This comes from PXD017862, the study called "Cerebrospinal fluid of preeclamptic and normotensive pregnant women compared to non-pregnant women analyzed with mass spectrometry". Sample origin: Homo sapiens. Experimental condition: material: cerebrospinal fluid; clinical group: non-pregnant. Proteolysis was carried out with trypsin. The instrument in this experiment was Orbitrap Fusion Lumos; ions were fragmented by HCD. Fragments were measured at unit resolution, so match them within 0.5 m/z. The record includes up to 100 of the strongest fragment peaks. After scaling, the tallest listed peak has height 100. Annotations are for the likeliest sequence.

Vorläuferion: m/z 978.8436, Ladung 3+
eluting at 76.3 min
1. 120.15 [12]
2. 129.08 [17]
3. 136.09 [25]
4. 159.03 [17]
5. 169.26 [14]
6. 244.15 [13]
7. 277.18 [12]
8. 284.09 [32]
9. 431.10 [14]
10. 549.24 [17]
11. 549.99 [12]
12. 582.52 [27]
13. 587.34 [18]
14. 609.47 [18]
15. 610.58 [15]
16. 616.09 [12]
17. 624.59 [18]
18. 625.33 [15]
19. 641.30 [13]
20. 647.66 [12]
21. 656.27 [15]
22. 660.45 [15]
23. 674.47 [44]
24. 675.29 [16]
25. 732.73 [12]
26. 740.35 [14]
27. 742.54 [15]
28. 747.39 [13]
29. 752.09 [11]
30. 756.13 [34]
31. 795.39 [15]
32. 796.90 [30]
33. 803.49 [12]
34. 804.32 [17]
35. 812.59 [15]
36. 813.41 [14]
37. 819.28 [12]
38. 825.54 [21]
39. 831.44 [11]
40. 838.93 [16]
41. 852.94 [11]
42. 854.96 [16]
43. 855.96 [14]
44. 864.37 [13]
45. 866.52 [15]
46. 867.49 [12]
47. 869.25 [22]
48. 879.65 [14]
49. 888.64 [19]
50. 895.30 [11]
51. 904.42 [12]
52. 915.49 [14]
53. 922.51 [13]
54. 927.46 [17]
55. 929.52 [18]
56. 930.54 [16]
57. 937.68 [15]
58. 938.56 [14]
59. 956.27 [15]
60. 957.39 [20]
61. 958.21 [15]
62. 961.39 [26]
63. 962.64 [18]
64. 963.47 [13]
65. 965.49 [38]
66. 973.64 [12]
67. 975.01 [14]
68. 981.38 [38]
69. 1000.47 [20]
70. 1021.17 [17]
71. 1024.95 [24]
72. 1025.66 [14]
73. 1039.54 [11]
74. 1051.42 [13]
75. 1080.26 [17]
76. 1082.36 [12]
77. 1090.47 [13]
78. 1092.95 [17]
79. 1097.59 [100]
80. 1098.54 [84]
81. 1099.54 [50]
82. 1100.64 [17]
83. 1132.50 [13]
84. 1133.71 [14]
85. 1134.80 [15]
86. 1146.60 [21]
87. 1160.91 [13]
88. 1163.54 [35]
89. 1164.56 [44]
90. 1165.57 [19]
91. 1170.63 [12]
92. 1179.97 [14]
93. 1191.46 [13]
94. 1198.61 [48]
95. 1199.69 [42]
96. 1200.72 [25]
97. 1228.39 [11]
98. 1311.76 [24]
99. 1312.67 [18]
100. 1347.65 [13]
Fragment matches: 136.09 Imm-Y; 159.03 Imm-W; 431.10 b4; 587.34 y4; 674.47 b13 2+; 756.13 b14 2+; 812.59 b15 2+; 929.52 y7; 981.38 b9; 1000.47 y8; 1097.59 y9; 1098.54 y9 13C; 1160.91 y20 2+; 1163.54 a11; 1191.46 b11; 1198.61 y10; 1199.69 y10 13C; 1311.76 y11; 1312.67 y11 13C; 1347.65 b13
Shortlist:
#1 TPECPSHTQPLGVYLLTPAVQDLWLR [very strong]
PTMs: none; Formula: C134H208N34O38S; Intensity explained: 32%; Backbone bonds with an ion: 12 of 25; Precursor neutral mass: 2933.509 Da; Order taken from the database: T1-C4, P5-S6, H7-Q9, P10-L11, G12-V13, V20-D22, L23-R26